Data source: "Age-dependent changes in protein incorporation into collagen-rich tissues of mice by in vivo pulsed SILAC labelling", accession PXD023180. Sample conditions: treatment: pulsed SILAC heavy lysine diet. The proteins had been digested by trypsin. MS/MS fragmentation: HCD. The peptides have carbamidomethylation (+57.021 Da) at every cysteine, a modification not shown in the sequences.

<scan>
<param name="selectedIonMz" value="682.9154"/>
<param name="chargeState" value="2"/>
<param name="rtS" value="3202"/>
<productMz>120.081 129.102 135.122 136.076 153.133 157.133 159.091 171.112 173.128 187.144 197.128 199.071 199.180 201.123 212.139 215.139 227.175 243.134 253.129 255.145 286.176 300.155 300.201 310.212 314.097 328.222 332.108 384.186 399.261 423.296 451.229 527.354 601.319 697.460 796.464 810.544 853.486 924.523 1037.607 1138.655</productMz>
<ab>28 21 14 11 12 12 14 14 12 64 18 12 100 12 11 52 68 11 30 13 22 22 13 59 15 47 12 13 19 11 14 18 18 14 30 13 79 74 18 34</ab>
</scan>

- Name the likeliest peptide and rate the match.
  IITLAGPTNAIFK[Label:13C(6)] (prob. 99%)

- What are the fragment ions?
  F immonium at 120.081, y1-H2O at 135.122, y1 at 153.133, int IT-CO at 187.144, int IT-H2O at 197.128, a2 at 199.180, int IT at 215.139, b2 at 227.175, int TLA at 286.176, y2 at 300.201, b3-H2O at 310.212, b3 at 328.222, int PTNA at 384.186, int ITLA at 399.261, b4-H2O at 423.296, y7 at 796.464, y8 at 853.486, y9 at 924.523, y10 at 1037.607, y11 at 1138.655

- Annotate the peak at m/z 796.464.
  The signal at m/z 796.464 is annotated y7: the last 7 residues (PTNAIFK), charge 1+.

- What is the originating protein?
  Poly(rC)-binding protein 2 (Pcbp2, Q61990), residues 58 to 70.

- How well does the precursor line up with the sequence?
  With a calculated m/z of 682.9158, the error comes to -0.6 ppm.

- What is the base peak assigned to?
  Identity of m/z 199.180: a2 - the first 2 residues (II), charge 1+, minus CO.